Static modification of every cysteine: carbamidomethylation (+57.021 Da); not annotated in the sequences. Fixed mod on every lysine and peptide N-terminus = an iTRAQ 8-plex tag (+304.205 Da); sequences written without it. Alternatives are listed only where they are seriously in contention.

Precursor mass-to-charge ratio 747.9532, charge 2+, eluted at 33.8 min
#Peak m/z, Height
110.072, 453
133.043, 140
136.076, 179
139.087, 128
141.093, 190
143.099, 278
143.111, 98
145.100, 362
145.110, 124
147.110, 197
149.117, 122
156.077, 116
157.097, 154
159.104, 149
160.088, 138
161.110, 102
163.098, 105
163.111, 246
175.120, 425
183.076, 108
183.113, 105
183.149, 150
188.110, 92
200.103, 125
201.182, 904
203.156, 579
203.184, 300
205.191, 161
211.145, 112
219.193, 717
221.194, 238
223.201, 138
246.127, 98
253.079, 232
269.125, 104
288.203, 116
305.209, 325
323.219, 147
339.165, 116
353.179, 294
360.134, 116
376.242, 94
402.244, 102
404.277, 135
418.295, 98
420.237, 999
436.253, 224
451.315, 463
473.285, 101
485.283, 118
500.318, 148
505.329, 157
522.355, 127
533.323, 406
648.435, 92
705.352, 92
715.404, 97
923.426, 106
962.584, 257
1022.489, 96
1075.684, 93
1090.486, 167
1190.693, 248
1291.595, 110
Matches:
1. DLPLTEAK, 95%
Modified residues: only the fixed ones; Formula: C53[13C]14H115N15[15N]2O20; Theoretical neutral mass: 1493.8915 Da; Precursor mass error: +0.3 ppm; Intensity explained: 19%; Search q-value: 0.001; Source protein: PH domain-containing protein (C7M84_011497, A0A423T189); Organism: Penaeus vannamei; Neutral mass: 1493.892 Da; Order taken from the database: P3-E6
Ions assigned: {"420.24": "b1", "451.32": "y1", "473.29": "y6-NH3²⁺", "505.33": "a2", "522.36": "y2", "533.32": "b2", "962.58": "y6", "1075.68": "y7"}

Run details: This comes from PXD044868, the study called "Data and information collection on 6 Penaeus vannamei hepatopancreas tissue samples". The sample was obtained from Penaeus vannamei. Conditions of this sample: material: hepatopancreas; treatment: white spot syndrome virus infection; time: 12 h post infection. Digestion enzyme: trypsin. Recorded on Q Exactive HF.